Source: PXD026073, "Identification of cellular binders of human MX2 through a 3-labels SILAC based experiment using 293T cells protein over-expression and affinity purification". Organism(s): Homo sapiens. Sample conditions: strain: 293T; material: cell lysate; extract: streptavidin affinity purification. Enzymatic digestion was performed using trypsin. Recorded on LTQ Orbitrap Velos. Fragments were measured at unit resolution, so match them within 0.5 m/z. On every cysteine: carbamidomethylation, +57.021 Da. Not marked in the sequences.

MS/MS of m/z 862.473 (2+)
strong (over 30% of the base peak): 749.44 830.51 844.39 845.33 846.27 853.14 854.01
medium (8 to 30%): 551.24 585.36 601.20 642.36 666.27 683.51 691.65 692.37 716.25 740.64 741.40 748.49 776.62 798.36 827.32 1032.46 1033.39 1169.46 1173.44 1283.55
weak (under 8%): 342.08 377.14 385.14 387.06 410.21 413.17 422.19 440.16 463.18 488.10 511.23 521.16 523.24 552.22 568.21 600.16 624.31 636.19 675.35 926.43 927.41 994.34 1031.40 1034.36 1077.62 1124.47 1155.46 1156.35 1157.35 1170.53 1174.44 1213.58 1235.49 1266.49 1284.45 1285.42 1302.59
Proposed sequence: LIDVNHYAK[Label:2H(4)]DEVAAR[Label:13C(6)]
Estimated confidence: 99%
PTMs: a SILAC label on K9 and a heavy SILAC label on R15; Calculated mass: 1722.9298 Da; Intensity explained: 40%; Cleavages seen: 9 of 14; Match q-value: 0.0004; Protein match: Spectrin alpha chain, non-erythrocytic 1 (SPTAN1, Q13813); Protein positions: 638-652; Organism: Homo sapiens; Measured neutral mass: 1722.931 Da
Assignments:
422.19  y4
551.24  y5 +E
666.27  y6 +D
798.36  y7 +K[Label:2H(4)]
1032.46  y9 +YA
1169.46  y10 +H
585.36  y10++
1283.55  y11 +N
642.36  y11++
691.65  y12++ +V
749.44  y13++ +D
342.08  b3 +LID
692.37  b6 +VNH
926.43  b8 +YA
1173.44  b10 +K[Label:2H(4)]D
1302.59  b11 +E
1266.49  y11-NH3
675.35  b6-NH3
1155.46  b10-H2O
413.17  a4
827.32  a7
853.14  prec-H2O++
552.22  y5 13C
927.41  b8 13C
1033.39  y9 13C
1156.35  b10-H2O 13C
1170.53  y10 13C
1174.44  b10 13C
1284.45  y11 13C